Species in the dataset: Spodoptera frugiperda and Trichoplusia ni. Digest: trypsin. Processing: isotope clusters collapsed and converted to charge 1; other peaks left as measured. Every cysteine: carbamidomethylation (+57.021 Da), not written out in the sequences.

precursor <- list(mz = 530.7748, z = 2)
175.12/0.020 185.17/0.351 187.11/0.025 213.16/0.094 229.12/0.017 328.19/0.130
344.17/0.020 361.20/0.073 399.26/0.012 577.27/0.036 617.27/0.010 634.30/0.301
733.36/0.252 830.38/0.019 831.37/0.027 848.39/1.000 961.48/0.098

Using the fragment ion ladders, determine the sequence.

The precursor at m/z 530.7748 with charge 2+ has a neutral mass of 1059.535 Da.

For the y series, read from the C-terminus and start from water plus a proton (19.018):
y1 175.12: +156.10 = R
y2 361.20: +186.08 = W
y4 577.27: +216.07 = maybe D + T, or E + S; order not shown
y5 634.30: +57.03 = G
y6 733.36: +99.06 = V
y7 848.39: +115.03 = D
y8 961.48: +113.09 = L/I
From the final y ion to the full peptide (MH+): 99.06 = V

For the b series, read from the N-terminus and start from a proton (1.007):
b2 213.16: +212.15 = maybe L/I + V; order not shown
b3 328.19: +115.03 = D

Reading, N- to C-terminus: VLDVG{216.07}WR (unresolved stretches are given as masses). Each L may be isoleucine.

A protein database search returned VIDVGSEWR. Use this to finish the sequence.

216.07: SE, 216.075 by calculation
Calculated mass 1059.535 Da; observed 1059.535 Da.

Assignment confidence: 99%
Peak labels: y1 at 175.12 | a2 at 185.17 | b2 at 213.16 | internal ID at 229.12 | b3 at 328.19 | y2-NH3 at 344.17 | y2 at 361.20 | y4 at 577.27 | y5-NH3 at 617.27 | y5 at 634.30 | y6 at 733.36 | y7-H2O at 830.38 | y7-NH3 at 831.37 | y7 at 848.39 | y8 at 961.48